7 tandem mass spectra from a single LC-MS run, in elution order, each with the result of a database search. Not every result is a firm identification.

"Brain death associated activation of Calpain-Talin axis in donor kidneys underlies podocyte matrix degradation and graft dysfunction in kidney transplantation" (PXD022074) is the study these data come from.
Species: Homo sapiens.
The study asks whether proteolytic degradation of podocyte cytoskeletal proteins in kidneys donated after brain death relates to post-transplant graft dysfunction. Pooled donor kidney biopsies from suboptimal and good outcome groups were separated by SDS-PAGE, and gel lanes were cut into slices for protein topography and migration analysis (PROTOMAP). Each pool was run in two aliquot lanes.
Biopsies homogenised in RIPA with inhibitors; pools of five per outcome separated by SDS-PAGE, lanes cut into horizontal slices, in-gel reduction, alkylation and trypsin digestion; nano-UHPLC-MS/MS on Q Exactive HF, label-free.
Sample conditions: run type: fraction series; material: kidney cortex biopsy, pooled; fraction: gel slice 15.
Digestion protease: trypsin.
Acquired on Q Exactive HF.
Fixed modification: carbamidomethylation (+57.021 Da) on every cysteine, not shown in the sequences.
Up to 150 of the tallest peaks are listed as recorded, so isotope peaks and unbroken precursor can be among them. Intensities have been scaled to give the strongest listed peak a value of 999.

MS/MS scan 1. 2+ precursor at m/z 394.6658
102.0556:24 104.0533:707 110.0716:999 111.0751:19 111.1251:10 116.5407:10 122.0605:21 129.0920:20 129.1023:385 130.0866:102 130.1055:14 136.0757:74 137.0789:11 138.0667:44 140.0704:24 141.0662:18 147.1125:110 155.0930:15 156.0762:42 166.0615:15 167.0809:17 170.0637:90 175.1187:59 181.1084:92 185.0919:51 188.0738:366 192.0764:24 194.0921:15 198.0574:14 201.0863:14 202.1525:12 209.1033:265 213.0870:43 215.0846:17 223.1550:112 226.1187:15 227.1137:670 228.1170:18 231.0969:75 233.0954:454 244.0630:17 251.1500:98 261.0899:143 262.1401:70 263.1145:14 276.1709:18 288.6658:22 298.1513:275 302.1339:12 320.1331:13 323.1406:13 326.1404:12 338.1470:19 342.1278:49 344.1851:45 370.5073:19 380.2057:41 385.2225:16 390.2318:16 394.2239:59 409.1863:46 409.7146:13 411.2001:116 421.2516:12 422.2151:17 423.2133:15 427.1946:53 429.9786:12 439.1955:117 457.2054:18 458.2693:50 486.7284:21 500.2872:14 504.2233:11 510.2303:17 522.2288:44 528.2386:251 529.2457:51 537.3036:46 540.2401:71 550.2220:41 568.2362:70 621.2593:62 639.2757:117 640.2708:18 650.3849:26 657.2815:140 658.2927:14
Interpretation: METEAHA (high)
PTMs: none; Organism: Homo sapiens
Assigned peaks:
- 110.0716: Imm-H
- 104.0533: Imm-M
- 227.1137: y(2)
- 233.0954: a(2)
- 298.1513: y(3)
- 209.1033: y(2)-H2O
- 528.2386: y(5)
- 261.0899: b(2)
- 657.2815: y(6)
- 639.2757: y(6)-H2O
- 439.1955: internal-TEAH
- 231.0969: internal-ET
- 427.1946: y(4)
- 529.2457: y(5) iso1
- 409.1863: y(4)-H2O
- 213.0870: internal-ET-H2O
- 102.0556: Imm-E
- 338.1470: internal-EAH
- 111.0751: Imm-H iso1
- 228.1170: y(2) iso1
- 510.2303: y(5)-H2O
- 201.0863: internal-EA
- 320.1331: internal-EAH-H2O
- 302.1339: internal-TEA

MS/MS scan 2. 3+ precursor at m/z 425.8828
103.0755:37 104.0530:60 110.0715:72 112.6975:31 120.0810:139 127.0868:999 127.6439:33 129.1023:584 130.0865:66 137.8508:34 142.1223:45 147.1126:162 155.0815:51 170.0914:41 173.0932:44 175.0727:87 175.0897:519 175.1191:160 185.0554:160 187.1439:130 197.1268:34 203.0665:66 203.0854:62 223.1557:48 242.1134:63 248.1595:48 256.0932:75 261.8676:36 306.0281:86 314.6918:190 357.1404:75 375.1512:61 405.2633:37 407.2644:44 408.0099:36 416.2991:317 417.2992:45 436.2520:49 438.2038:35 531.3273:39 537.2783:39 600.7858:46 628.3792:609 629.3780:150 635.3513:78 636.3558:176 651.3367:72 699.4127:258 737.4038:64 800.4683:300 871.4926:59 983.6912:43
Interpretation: AMDSATAPDKIR (high)
PTMs: none; Organism: Homo sapiens
Assigned peaks:
- 628.3792: y(5)
- 175.0897: a(2)
- 416.2991: y(3)
- 800.4683: y(7)
- 699.4127: y(6)
- 314.6918: y(5)^2
- 185.0554: internal-DS-H2O
- 175.1191: y(1)
- 629.3780: y(5) iso1
- 175.0727: internal-DS-CO
- 203.0665: internal-DS
- 203.0854: b(2)
- 375.1512: internal-DSAT
- 104.0530: Imm-M
- 871.4926: y(8)
- 155.0815: internal-AT-H2O
- 436.2520: y(8)^2
- 417.2992: y(3) iso1
- 173.0932: internal-AT
- 531.3273: y(4)
- 537.2783: y(10)^2

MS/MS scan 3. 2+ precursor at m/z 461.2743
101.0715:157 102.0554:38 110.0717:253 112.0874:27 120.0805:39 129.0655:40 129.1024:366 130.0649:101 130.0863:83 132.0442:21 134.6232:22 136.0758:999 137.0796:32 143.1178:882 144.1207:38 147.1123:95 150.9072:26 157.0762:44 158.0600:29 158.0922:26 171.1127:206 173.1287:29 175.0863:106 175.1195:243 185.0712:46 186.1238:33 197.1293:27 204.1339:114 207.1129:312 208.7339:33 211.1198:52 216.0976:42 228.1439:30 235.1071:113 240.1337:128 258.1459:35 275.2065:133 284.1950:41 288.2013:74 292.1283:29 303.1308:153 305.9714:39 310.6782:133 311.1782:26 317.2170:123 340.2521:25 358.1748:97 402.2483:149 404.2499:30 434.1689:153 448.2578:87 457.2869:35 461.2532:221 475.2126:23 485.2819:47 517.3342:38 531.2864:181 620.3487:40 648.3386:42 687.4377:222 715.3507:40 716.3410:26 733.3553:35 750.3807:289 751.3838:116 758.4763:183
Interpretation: YAGLLEKK (high)
PTMs: none; Organism: Homo sapiens
Assigned peaks:
- 136.0758: Imm-Y
- 129.1024: y(1)-H2O
- 207.1129: a(2)
- 687.4377: y(6)
- 758.4763: y(7)
- 275.2065: y(2)
- 235.1071: b(2)
- 147.1123: y(1)
- 130.0863: y(1)-NH3
- 284.1950: internal-GLL
- 517.3342: y(4)
- 102.0554: Imm-E
- 137.0796: Imm-Y iso1
- 404.2499: y(3)
- 292.1283: b(3)

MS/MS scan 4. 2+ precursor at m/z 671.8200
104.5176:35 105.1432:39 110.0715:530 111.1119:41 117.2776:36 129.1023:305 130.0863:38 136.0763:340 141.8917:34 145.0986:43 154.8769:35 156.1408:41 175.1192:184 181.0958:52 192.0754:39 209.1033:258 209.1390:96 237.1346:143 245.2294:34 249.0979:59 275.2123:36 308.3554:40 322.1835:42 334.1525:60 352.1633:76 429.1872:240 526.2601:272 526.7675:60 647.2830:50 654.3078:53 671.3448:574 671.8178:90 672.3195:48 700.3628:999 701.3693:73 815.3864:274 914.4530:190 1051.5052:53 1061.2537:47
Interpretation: YQHVDPEEAVR (fairly high)
PTMs: none; Organism: Homo sapiens
Assigned peaks:
- 700.3628: y(6)
- 110.0715: Imm-H
- 136.0763: Imm-Y
- 815.3864: y(7)
- 526.2601: y(9)^2
- 429.1872: b(3)
- 914.4530: y(8)
- 175.1192: y(1)
- 237.1346: internal-HV
- 209.1390: internal-HV-CO
- 671.8178: p^2
- 352.1633: internal-HVD
- 701.3693: y(6) iso1
- 1051.5052: y(9)
- 672.3195: p^2 iso1

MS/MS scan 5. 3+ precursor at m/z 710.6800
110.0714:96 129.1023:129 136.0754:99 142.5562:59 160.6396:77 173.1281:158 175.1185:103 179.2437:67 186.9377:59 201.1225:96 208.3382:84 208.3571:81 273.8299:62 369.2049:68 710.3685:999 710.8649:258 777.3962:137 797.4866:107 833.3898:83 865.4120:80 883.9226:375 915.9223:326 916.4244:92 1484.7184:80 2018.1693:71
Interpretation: LSVTATRENM[+15.9949]AYTVECLR (fairly high)
PTMs: oxidation on M10; Organism: Homo sapiens
Assigned peaks:
- 883.9226: y(15)-CH4SO^2
- 915.9223: y(15)^2
- 173.1281: a(2)
- 777.3962: y(6)
- 175.1185: y(1)
- 136.0754: Imm-Y
- 201.1225: b(2)
- 916.4244: y(15)^2 iso1
- 833.3898: b(15)-NH3^2
- 865.4120: y(14)^2

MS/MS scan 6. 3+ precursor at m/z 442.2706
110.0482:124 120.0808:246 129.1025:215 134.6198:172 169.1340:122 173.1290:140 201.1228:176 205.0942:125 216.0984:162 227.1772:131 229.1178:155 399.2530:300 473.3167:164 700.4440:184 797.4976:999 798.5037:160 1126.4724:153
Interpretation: VDLSLPNIGIKR (fairly high)
PTMs: none; Organism: Homo sapiens
Assigned peaks:
- 797.4976: y(7)
- 399.2530: y(7)^2
- 700.4440: y(6)
- 201.1228: internal-LS
- 473.3167: y(4)
- 798.5037: y(7) iso1
- 229.1178: internal-DL
- 173.1290: internal-LS-CO

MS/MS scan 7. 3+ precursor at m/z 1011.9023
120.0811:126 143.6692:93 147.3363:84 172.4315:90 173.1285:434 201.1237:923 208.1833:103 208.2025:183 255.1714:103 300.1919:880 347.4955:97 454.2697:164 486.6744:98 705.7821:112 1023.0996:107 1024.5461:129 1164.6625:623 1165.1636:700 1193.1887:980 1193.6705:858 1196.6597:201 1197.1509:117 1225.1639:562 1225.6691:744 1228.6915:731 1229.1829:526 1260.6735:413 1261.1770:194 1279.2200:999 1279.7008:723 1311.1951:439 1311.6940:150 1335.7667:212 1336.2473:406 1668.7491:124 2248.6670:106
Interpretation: SLVITAGPWTNQLLRPLGIEM[+15.9949]PLQTLR (low)
Assigned peaks:
- 201.1237: b(2)
- 300.1919: b(3)
- 1193.6705: b(22)-H2O^2
- 1225.6691: y(21)^2 iso1
- 1228.6915: y(22)-CH4SO^2
- 1165.1636: y(20)-CH4SO^2 iso1
- 1164.6625: y(20)-CH4SO^2
- 1225.1639: y(21)^2
- 1229.1829: y(22)-CH4SO^2 iso1
- 1311.1951: y(23)^2
- 173.1285: a(2)
- 1260.6735: y(22)^2
- 1196.6597: y(20)^2
- 1261.1770: y(22)^2 iso1
- 1311.6940: y(23)^2 iso1
- 1197.1509: y(20)^2 iso1